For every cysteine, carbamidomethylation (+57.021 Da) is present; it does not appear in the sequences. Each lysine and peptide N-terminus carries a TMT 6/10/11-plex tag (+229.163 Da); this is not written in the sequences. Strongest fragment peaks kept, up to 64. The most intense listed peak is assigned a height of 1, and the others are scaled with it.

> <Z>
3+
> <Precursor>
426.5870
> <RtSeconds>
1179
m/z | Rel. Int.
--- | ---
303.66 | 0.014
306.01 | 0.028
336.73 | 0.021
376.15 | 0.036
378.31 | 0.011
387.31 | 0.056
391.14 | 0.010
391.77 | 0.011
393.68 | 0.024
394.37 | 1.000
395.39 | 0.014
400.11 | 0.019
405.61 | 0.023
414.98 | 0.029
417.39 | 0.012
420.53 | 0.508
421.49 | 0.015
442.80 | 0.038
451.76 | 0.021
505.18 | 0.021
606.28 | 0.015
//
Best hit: STSTPAGAK
Reliability: high, 90%
PTMs: only the fixed ones; Molecular formula: C49[13C]8H98N12[15N]2O18; Monoisotopic mass: 1276.7393 Da; Precursor mass error: -0.1 ppm; Share of listed intensity explained: 36%; Bond coverage: 3 of 8; Neutral mass: 1276.739 Da
Assignments: 336.73 (y5++) | 376.15 (y1) | 387.31 (y6++) | 420.53 (parent-H2O+++) | 442.80 (b8-H2O++) | 451.76 (b8++) | 505.18 (b3)

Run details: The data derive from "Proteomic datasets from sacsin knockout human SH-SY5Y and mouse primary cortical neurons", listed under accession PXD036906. Source organism: Mus musculus. Proteolysis was carried out with trypsin. Fragmentation method: CID. Expect fragment mass errors of up to 0.5 m/z.